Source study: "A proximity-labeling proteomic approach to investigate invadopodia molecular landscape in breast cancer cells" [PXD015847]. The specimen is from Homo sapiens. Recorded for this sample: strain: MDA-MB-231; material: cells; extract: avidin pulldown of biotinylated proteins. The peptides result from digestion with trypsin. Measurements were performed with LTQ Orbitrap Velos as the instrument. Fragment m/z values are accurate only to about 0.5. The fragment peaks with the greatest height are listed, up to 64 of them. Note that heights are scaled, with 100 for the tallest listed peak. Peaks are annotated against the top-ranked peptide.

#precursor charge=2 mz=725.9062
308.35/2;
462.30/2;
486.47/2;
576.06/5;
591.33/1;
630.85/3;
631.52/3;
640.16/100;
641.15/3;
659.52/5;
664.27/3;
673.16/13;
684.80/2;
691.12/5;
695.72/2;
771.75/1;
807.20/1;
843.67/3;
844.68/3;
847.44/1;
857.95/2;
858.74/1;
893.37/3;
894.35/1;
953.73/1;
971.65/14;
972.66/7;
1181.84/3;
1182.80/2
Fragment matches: y7 = 659.52 | y10 = 971.65 | y12 = 1181.84 | y13²⁺ = 640.16 | b7 = 664.27 | y10-H2O = 953.73 | y10 iso1 = 972.66 | y12 iso1 = 1182.80
Peptide candidates:
1. ATPPIPSKPPGGFGK, probability 90%
Calculated monoisotopic mass: 1449.7980 Da; Mass error: -0.1 ppm; Cleavages seen: 5 of 14; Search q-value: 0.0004; Protein match: SH3 and PX domain-containing protein 2A (SH3PXD2A, Q5TCZ1); Protein positions: 945-959; Precursor neutral mass: 1449.798 Da; Order not shown by the fragments: A1-T2, P4-I5, P6-S7, P9-K15